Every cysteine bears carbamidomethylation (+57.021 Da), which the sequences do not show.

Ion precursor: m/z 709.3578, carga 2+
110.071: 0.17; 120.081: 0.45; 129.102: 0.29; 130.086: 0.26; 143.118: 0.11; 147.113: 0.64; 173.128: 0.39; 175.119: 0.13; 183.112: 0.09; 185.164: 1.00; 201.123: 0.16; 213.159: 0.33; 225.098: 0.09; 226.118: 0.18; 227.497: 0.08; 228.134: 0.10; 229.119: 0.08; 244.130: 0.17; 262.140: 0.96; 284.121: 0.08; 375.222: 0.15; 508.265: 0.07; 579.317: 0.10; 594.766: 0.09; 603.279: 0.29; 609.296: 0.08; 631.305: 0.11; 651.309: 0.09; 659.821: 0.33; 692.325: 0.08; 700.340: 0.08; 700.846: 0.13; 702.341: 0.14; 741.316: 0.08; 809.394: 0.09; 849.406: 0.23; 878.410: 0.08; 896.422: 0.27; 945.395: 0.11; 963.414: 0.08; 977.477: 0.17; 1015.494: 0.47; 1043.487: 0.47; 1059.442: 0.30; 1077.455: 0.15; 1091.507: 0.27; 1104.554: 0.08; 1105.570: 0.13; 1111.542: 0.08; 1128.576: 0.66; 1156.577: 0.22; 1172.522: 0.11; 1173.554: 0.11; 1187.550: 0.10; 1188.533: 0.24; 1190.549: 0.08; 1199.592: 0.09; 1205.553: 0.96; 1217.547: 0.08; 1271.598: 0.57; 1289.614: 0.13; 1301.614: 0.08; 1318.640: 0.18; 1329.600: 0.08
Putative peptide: unknown

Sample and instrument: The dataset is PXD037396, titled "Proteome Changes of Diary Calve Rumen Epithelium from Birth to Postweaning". Organism: Bos taurus. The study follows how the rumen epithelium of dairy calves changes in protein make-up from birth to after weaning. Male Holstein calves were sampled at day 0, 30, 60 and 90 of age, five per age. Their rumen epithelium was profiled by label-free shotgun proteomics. Recorded for this sample: strain: Holstein; material: rumen epithelium. Digestion of the proteins employed trypsin. Fragmentation by HCD; spectra measured on Q Exactive HF.